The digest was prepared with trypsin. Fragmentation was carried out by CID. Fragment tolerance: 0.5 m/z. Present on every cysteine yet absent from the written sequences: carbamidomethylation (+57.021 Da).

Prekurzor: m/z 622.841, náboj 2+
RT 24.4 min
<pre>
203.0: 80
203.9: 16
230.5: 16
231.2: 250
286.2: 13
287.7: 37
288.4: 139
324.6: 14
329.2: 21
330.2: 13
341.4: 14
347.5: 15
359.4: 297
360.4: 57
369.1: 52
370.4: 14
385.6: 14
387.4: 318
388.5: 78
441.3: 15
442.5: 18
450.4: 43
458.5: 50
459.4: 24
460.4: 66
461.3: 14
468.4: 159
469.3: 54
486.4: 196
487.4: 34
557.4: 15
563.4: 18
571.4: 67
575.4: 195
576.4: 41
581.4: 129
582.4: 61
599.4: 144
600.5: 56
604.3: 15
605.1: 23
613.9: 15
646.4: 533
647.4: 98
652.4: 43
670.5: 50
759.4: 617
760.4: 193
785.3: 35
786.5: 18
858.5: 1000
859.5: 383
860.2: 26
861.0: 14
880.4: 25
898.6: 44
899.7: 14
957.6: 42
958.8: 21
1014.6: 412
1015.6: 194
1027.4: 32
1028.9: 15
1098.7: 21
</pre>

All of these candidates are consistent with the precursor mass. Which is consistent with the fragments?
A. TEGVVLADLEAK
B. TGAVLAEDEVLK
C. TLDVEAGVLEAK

Candidate A. Match counts for b and y ions: 18 for A, 7 for B and 8 for C.

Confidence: 99%
Fragment ions:
mz,ion
231.2,b2
288.4,b3
329.2,y3-H2O
359.4,a4
369.1,b4-H2O
387.4,b4
388.5,b4 isotope
458.5,a5
460.4,y4
461.3,y4 isotope
468.4,b5-H2O
469.3,b5-H2O isotope
486.4,b5
487.4,b5 isotope
571.4,a6
575.4,y5
576.4,y5 isotope
581.4,b6-H2O
582.4,b6-H2O isotope
599.4,b6
600.5,b6 isotope
646.4,y6
647.4,y6 isotope
652.4,b7-H2O
670.5,b7
759.4,y7
760.4,y7 isotope
785.3,b8
786.5,b8 isotope
858.5,y8
859.5,y8 isotope
880.4,b9-H2O
898.6,b9
899.7,b9 isotope
957.6,y9
958.8,y9 isotope
1014.6,y10
1015.6,y10 isotope
1027.4,b10
1098.7,b11